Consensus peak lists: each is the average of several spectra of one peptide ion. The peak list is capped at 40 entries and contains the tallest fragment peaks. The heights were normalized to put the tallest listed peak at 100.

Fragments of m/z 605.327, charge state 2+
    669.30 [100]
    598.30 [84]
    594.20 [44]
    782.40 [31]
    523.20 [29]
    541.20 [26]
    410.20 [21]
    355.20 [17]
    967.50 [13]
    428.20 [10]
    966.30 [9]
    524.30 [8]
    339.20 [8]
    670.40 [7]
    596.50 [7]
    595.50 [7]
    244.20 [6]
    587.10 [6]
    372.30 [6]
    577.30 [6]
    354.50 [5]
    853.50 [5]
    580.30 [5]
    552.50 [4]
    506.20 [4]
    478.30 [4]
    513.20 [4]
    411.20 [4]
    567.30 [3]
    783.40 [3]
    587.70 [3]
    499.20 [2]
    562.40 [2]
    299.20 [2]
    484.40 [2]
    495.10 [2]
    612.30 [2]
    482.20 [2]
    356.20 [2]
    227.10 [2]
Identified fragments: 244.20 y2 +PK, 372.30 y3 +Q, 598.30 y5 +PE, 669.30 y6 +A, 782.40 y7 +L, 853.50 y8 +A, 967.50 y9 +N, 428.20 b4, 541.20 b5 +L, 612.30 b6 +A, 966.30 b9 +PEQ, 227.10 y2-NH3, 355.20 y3-NH3, 580.30 y5-H2O, 339.20 b3-H2O, 410.20 b4-H2O, 523.20 b5-H2O, 596.50 precursor-H2O^2+, 356.20 y3-NH3 M+1, 670.40 y6 M+1, 783.40 y7 M+1
Best match: EINALAPEQPK, probability 99%
Mods: none
Formula: C53H88N14O18
Calculated monoisotopic mass: 1208.6401 Da
Bonds covered: 7 of 10
From protein: Monothiol glutaredoxin-5, mitochondrial (grx5, Q9HDW8)
Residues: 126-136
Species: Schizosaccharomyces pombe

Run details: Species of origin: Schizosaccharomyces pombe. Dissociation method: CID. Fragment tolerance: 0.5 m/z.